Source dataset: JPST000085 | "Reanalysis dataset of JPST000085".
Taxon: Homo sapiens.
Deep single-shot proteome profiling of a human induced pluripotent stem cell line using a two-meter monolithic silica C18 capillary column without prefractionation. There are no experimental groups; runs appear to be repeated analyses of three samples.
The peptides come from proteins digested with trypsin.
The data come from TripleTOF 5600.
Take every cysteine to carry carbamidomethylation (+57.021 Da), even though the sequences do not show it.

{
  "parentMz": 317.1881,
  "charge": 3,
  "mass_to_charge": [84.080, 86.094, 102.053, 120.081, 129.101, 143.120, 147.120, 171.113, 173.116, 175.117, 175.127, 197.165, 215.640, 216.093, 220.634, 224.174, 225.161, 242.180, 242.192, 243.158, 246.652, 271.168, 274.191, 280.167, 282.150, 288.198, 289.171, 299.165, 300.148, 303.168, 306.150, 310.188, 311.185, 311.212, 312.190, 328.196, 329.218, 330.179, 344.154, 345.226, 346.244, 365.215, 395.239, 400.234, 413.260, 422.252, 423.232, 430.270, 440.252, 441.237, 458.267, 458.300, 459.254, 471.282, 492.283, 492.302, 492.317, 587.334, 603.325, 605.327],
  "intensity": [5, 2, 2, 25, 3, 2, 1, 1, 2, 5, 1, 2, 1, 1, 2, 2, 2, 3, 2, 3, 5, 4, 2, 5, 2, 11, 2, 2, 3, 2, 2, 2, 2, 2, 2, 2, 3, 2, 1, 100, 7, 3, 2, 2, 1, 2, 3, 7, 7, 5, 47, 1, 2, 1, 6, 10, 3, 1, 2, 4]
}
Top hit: KLSEFGIR
Chance of being right: 95%
Modified residues: none; Calculated mass: 948.5393 Da; Backbone bonds with an ion: 5 of 7; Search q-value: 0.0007; Source protein: SUMO-activating enzyme subunit 2 (UBA2, Q9UBT2); Residues: 505-512; Neutral mass: 948.542 Da
What each peak is:
345.226 y3
458.267 b4
120.081 Imm-F
288.198 y2
492.302 y4
440.252 b4-H2O
84.080 Imm-K-NH3
246.652 y4²⁺
175.117 y1
441.237 b4-NH3
605.327 b5
329.218 b3
328.196 y3-NH3
225.161 b2-NH3
312.190 b3-NH3
86.094 Imm-L/I
603.325 y5-H2O
173.116 y3²⁺
311.185 p-H2O³⁺
311.212 b3-H2O
303.168 b5²⁺
224.174 b2-H2O
171.113 int GI